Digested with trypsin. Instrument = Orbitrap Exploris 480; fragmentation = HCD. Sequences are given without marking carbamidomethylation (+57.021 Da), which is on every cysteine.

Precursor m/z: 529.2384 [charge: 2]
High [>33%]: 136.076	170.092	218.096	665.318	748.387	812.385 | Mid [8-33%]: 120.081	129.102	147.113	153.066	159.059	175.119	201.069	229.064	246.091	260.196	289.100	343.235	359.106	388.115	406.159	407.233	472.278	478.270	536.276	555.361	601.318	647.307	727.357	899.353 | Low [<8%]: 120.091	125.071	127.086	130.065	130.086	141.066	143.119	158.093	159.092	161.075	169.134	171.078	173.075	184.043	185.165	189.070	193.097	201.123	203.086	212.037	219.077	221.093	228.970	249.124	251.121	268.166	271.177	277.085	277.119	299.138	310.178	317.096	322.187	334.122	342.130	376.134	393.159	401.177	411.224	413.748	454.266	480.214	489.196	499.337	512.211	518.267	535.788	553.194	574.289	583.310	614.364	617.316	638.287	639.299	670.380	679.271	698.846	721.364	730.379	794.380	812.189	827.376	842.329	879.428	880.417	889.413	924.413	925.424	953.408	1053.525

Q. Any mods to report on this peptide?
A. Yes, as follows: oxidation on M6.

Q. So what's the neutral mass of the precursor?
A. 1056.462 Da, calculated as (m/z − 1.00728) × 2.

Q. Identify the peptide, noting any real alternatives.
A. NMFEEM(ox)LK (0.99)

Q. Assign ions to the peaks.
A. 147.113 -> y1, 260.196 -> y2, 407.233 -> y3, 536.276 -> y4, 665.318 -> y5, 812.385 -> y6, 246.091 -> b2, 393.159 -> b3, 129.102 -> y1-H2O, 130.086 -> y1-NH3, 343.235 -> y3-CH4SO, 472.278 -> y4-CH4SO, 518.267 -> y4-H2O, 601.318 -> y5-CH4SO, 647.307 -> y5-H2O, 748.387 -> y6-CH4SO, 794.380 -> y6-H2O, 879.428 -> y7-CH4SO, 925.424 -> y7-H2O, 229.064 -> b2-NH3, 376.134 -> b3-NH3, 218.096 -> a2, 406.159 -> int(FEE), 553.194 -> int(FEEM(ox)), 120.081 -> immonium F

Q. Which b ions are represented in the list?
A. b2 and b3.

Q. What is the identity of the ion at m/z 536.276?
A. m/z 536.276 is assigned as y4, that is, the last 4 residues (EMLK), charge 1+.

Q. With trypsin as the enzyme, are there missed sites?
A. It has none.

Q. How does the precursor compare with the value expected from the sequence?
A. The computed m/z is 529.2383; the error is therefore +0.2 ppm.